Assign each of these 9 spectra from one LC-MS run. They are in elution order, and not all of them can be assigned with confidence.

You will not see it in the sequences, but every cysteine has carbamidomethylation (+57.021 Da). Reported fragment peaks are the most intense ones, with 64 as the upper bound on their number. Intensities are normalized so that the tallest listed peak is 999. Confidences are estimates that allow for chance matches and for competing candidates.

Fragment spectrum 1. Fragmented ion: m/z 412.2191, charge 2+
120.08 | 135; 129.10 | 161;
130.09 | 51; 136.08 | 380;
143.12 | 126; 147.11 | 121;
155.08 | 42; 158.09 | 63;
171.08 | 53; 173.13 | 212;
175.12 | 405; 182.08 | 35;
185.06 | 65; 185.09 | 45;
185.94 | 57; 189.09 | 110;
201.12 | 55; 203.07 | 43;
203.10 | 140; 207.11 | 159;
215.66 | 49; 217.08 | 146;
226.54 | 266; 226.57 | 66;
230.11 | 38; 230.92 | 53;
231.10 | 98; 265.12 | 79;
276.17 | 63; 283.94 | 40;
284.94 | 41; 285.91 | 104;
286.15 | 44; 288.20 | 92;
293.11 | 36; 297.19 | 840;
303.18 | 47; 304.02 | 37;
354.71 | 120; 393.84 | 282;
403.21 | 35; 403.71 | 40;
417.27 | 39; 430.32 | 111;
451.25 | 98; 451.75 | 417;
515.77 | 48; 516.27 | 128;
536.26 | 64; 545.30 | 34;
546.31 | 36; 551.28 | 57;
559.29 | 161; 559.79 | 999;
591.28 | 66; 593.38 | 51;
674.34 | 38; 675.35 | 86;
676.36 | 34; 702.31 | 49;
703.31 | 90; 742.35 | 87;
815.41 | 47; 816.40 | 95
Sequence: not identified

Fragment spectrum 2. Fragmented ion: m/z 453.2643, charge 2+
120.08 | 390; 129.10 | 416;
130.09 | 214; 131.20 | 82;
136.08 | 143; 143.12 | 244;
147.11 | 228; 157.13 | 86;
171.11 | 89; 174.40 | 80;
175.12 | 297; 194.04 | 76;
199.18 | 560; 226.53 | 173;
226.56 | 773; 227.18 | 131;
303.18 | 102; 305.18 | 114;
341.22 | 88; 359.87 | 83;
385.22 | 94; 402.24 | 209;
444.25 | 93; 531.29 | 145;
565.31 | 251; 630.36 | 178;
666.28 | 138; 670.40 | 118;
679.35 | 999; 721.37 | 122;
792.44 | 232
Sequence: LLNYVQR 0.95
Ion assignments:
120.08 | 390 = none; 129.10 | 416 = none;
130.09 | 214 = none; 131.20 | 82 = none;
136.08 | 143 = imm. Y; 143.12 | 244 = none;
147.11 | 228 = none; 157.13 | 86 = none;
171.11 | 89 = none; 174.40 | 80 = none;
175.12 | 297 = y_1; 194.04 | 76 = none;
199.18 | 560 = a_2; 226.53 | 173 = none;
226.56 | 773 = none; 227.18 | 131 = b_2;
303.18 | 102 = y_2; 305.18 | 114 = none;
341.22 | 88 = b_3; 359.87 | 83 = none;
385.22 | 94 = y_3-NH3; 402.24 | 209 = y_3;
444.25 | 93 = none; 531.29 | 145 = none;
565.31 | 251 = y_4; 630.36 | 178 = none;
666.28 | 138 = none; 670.40 | 118 = none;
679.35 | 999 = y_5; 721.37 | 122 = none;
792.44 | 232 = y_6

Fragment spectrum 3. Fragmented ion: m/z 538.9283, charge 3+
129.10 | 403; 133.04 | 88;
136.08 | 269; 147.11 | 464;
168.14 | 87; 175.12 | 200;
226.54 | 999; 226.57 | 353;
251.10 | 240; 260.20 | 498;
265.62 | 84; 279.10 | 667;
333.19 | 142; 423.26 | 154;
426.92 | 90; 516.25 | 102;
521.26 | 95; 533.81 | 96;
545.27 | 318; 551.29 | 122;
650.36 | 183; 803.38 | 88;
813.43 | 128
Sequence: NVSHLVYPCPDTGR 0.90
Ion assignments:
129.10 | 403 = none; 133.04 | 88 = imm. C(cam);
136.08 | 269 = imm. Y; 147.11 | 464 = none;
168.14 | 87 = none; 175.12 | 200 = y_1;
226.54 | 999 = none; 226.57 | 353 = none;
251.10 | 240 = none; 260.20 | 498 = none;
265.62 | 84 = none; 279.10 | 667 = none;
333.19 | 142 = y_3; 423.26 | 154 = none;
426.92 | 90 = none; 516.25 | 102 = none;
521.26 | 95 = none; 533.81 | 96 = none;
545.27 | 318 = y_5; 551.29 | 122 = b_5;
650.36 | 183 = b_6; 803.38 | 88 = none;
813.43 | 128 = b_7

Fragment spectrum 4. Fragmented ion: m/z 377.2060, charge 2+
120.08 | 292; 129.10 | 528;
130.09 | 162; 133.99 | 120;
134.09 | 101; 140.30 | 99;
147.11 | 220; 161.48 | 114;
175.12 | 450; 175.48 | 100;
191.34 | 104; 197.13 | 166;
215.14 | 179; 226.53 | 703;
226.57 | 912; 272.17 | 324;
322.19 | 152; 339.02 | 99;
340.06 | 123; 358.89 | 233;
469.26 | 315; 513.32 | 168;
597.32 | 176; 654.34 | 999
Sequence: no reliable match

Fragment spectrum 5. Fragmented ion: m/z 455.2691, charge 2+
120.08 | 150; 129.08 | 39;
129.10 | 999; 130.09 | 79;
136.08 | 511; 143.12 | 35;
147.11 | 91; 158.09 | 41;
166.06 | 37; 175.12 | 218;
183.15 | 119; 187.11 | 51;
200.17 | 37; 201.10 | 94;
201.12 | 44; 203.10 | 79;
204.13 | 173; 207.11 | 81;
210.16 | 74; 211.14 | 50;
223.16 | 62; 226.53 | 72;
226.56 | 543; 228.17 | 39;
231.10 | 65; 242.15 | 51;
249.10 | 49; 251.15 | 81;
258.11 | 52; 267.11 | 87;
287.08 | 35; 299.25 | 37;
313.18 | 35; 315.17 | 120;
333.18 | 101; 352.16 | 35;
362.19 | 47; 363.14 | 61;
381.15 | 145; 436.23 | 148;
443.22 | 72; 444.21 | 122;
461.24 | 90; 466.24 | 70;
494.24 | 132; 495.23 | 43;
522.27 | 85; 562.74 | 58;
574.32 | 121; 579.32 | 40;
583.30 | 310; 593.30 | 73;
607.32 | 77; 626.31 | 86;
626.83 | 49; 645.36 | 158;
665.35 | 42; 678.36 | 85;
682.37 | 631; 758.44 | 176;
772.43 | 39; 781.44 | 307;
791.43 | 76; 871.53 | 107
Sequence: KVVFGFGR 0.95
Ion assignments:
120.08 | 150 = imm. F; 129.08 | 39 = none;
129.10 | 999 = none; 130.09 | 79 = none;
136.08 | 511 = none; 143.12 | 35 = none;
147.11 | 91 = none; 158.09 | 41 = y_1-NH3;
166.06 | 37 = none; 175.12 | 218 = y_1;
183.15 | 119 = none; 187.11 | 51 = none;
200.17 | 37 = a_2; 201.10 | 94 = none;
201.12 | 44 = none; 203.10 | 79 = none;
204.13 | 173 = none; 207.11 | 81 = none;
210.16 | 74 = b_2-H2O; 211.14 | 50 = b_2-NH3;
223.16 | 62 = none; 226.53 | 72 = none;
226.56 | 543 = none; 228.17 | 39 = b_2;
231.10 | 65 = none; 242.15 | 51 = none;
249.10 | 49 = none; 251.15 | 81 = none;
258.11 | 52 = none; 267.11 | 87 = none;
287.08 | 35 = none; 299.25 | 37 = none;
313.18 | 35 = none; 315.17 | 120 = none;
333.18 | 101 = y_6-NH3++; 352.16 | 35 = none;
362.19 | 47 = y_3-NH3; 363.14 | 61 = none;
381.15 | 145 = none; 436.23 | 148 = y_4;
443.22 | 72 = none; 444.21 | 122 = none;
461.24 | 90 = none; 466.24 | 70 = none;
494.24 | 132 = none; 495.23 | 43 = none;
522.27 | 85 = none; 562.74 | 58 = none;
574.32 | 121 = none; 579.32 | 40 = none;
583.30 | 310 = y_5; 593.30 | 73 = none;
607.32 | 77 = none; 626.31 | 86 = none;
626.83 | 49 = none; 645.36 | 158 = none;
665.35 | 42 = y_6-NH3; 678.36 | 85 = none;
682.37 | 631 = y_6; 758.44 | 176 = none;
772.43 | 39 = none; 781.44 | 307 = y_7;
791.43 | 76 = none; 871.53 | 107 = none
Likely also present: INEHIIALQEGK, charge 3, m/z 455.59; its peaks: y_1 147.11, y_2 204.13, y_4 461.24, b_4 494.24, y_6 645.36, y_7 758.44, y_8 871.53

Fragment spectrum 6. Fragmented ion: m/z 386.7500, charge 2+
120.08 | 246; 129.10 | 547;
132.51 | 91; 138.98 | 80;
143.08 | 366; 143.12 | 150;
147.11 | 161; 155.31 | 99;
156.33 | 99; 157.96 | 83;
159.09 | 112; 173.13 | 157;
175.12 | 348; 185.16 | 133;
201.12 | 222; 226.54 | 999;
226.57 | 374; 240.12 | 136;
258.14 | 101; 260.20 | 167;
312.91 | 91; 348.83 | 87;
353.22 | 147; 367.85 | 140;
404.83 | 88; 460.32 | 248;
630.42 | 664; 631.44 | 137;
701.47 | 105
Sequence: AAGISILK 0.85
Ion assignments:
120.08 | 246 = none; 129.10 | 547 = y_1-H2O;
132.51 | 91 = none; 138.98 | 80 = none;
143.08 | 366 = b_2; 143.12 | 150 = none;
147.11 | 161 = y_1; 155.31 | 99 = none;
156.33 | 99 = none; 157.96 | 83 = none;
159.09 | 112 = none; 173.13 | 157 = none;
175.12 | 348 = none; 185.16 | 133 = none;
201.12 | 222 = none; 226.54 | 999 = none;
226.57 | 374 = none; 240.12 | 136 = none;
258.14 | 101 = GIS internal; 260.20 | 167 = y_2;
312.91 | 91 = none; 348.83 | 87 = none;
353.22 | 147 = none; 367.85 | 140 = none;
404.83 | 88 = none; 460.32 | 248 = y_4;
630.42 | 664 = y_6; 631.44 | 137 = none;
701.47 | 105 = y_7

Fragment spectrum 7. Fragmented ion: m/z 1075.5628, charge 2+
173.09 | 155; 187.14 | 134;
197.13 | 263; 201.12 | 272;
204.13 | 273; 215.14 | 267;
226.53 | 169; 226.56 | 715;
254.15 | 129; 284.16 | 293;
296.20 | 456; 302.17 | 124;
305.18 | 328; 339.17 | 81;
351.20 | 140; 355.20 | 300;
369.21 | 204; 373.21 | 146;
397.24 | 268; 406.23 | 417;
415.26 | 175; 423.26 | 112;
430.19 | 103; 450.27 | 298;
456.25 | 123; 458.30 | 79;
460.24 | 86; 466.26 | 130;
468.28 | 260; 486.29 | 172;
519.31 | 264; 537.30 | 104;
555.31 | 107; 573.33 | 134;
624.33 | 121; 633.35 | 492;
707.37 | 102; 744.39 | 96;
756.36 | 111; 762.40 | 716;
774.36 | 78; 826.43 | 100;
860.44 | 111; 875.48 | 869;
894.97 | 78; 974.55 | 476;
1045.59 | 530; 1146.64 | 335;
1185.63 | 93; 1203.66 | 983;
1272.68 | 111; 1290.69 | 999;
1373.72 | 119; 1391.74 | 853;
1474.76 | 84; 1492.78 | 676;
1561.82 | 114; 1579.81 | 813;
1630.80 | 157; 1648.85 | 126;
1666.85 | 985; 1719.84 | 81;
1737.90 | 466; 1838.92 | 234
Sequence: no reliable match

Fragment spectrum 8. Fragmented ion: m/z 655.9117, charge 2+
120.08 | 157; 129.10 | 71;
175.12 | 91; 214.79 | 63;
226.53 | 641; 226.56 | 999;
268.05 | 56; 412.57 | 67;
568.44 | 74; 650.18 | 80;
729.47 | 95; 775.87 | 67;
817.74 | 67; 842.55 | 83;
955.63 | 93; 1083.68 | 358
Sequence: VQGALLLQSLLR 0.90
Ion assignments:
120.08 | 157 = none; 129.10 | 71 = none;
175.12 | 91 = y_1; 214.79 | 63 = none;
226.53 | 641 = none; 226.56 | 999 = none;
268.05 | 56 = none; 412.57 | 67 = none;
568.44 | 74 = none; 650.18 | 80 = none;
729.47 | 95 = y_6; 775.87 | 67 = none;
817.74 | 67 = none; 842.55 | 83 = y_7;
955.63 | 93 = y_8; 1083.68 | 358 = y_10

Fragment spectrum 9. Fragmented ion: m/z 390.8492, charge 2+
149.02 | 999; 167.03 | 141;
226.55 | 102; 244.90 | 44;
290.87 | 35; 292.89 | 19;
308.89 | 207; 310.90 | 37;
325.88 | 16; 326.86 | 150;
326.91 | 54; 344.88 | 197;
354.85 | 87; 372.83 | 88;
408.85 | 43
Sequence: no peptide assigned

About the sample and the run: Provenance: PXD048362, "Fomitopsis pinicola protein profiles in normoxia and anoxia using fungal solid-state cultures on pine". Sample source (organism): Fomitopsis pinicola. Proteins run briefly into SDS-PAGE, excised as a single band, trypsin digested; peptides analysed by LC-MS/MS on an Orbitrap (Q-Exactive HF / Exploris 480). The protein sample was treated with trypsin for digestion. The peptides were measured on Orbitrap Exploris 480.